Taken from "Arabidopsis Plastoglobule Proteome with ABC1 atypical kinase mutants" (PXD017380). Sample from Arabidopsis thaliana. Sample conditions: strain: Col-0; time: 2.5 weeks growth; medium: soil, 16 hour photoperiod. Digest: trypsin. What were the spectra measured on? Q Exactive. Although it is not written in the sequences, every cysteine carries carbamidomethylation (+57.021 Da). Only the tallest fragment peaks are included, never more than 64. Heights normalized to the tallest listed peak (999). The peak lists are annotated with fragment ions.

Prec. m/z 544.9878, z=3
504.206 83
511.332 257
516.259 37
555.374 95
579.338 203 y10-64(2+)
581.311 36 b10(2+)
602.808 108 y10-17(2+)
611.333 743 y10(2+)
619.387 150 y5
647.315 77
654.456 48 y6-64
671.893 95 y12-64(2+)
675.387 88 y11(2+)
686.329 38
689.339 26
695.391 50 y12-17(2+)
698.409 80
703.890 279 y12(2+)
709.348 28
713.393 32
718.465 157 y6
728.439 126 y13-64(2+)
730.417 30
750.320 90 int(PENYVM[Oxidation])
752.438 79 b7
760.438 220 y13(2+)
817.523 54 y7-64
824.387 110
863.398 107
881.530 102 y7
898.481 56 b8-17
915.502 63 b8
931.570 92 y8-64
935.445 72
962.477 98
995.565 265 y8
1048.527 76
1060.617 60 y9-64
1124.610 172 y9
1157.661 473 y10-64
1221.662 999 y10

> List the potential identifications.
IIGKPENYVM[Oxidation]IVLK 0.99

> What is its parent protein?
(thale cress) hypothetical protein (AT9943_LOCUS18056, A0A7G2F4B9), residues 625 to 638 (other genes whose proteins hold it: 4).

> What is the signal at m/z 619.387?
For m/z 619.387, the assignment is y5: the last 5 residues (MIVLK), charge 1+.

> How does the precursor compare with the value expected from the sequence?
Calculated m/z 544.9846 implies an error of +5.8 ppm.